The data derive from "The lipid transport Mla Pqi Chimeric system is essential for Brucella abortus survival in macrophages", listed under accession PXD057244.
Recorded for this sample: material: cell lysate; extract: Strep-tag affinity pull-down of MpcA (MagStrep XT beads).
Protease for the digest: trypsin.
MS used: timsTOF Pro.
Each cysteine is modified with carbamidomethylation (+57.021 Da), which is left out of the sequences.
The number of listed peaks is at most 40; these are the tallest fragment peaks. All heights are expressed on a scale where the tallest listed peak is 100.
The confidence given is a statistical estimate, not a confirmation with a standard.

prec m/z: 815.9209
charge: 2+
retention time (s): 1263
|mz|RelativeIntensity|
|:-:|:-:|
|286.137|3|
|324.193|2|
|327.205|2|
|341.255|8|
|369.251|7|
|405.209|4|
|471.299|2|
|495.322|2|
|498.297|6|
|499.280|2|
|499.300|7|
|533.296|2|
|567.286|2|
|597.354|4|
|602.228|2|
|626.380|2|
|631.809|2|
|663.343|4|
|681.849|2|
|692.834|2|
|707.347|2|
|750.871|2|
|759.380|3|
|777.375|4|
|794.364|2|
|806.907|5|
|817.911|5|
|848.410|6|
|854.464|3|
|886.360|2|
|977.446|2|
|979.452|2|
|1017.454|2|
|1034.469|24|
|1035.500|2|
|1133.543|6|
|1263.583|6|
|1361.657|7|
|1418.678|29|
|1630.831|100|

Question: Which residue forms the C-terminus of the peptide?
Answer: R (arginine).

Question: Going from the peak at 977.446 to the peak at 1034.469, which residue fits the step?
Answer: Taking the difference yields 57.023, in agreement with glycine (G), residue mass 57.021.

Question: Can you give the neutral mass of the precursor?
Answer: Result 1629.827 Da; calc: (m/z − 1.00728) × 2.

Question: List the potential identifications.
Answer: IVGVEVGEADEKETR, very strong

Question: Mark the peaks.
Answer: 405.209 [y3], 533.296 [y4], 777.375 [y6], 848.410 [y7], 977.446 [y8], 1034.469 [y9], 1133.543 [y10], 567.286 [y10++], 1361.657 [y12], 1418.678 [y13], 759.380 [y14++], 369.251 [b4], 498.297 [b5], 597.354 [b6], 854.464 [b9], 1017.454 [y9-NH3], 750.871 [y14-NH3++], 341.255 [a4], 806.907 [p-H2O++], 1630.831 [p]

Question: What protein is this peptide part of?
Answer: methylated-DNA--[protein]-cysteine S-methyltransferase (ogt, Q57FJ2), residues 25 to 39.